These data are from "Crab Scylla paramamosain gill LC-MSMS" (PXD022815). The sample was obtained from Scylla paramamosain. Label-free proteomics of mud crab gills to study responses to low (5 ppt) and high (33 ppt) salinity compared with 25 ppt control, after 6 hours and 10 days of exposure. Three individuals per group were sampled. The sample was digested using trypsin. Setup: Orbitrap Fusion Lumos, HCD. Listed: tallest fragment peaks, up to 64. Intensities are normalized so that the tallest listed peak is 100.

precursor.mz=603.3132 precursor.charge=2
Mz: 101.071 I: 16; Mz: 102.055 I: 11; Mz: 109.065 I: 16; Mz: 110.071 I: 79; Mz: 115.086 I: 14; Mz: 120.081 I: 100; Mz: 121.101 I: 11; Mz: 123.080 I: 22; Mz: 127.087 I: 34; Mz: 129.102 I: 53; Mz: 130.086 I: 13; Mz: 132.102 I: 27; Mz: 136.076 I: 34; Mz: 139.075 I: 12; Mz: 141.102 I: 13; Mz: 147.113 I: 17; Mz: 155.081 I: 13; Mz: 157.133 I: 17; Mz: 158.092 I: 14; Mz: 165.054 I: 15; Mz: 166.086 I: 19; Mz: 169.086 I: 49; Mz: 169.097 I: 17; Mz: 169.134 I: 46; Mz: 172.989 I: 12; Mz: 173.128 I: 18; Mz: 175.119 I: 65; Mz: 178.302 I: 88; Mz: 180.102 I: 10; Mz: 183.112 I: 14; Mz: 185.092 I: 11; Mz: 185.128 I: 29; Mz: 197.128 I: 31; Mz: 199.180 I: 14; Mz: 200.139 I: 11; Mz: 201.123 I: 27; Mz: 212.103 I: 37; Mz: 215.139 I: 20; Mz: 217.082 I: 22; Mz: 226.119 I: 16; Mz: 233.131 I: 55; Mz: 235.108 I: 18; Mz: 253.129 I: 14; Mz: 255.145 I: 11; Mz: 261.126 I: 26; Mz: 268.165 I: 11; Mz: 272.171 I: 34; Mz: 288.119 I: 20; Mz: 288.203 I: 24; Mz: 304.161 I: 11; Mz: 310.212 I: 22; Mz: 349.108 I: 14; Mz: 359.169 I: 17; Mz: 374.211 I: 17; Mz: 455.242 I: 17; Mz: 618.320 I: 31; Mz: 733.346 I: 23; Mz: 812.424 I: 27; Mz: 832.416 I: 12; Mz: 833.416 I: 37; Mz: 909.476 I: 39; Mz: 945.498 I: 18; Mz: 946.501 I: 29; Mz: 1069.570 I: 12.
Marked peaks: 175.119 y1 | 618.320 y5 | 733.346 y6 | 832.416 y7 | 945.498 y8 | 261.126 b2 | 374.211 b3 | 158.092 y1-17 | 359.169 y3-17 | 197.128 b2-64 | 310.212 b3-64 | 812.424 b7-18 | 233.131 a2 | 102.055 E immonium
Call: M(ox)LLVDLENSR
Match probability: 99%
Modifications: oxidation on M1; Formula: C50H88N14O18S; Theoretical neutral mass: 1204.6122 Da; Precursor error: -0.3 ppm; Matched intensity: 23%; Bonds covered: 5 of 9; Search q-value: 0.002; Order taken from the database: M1-L2, L6-S9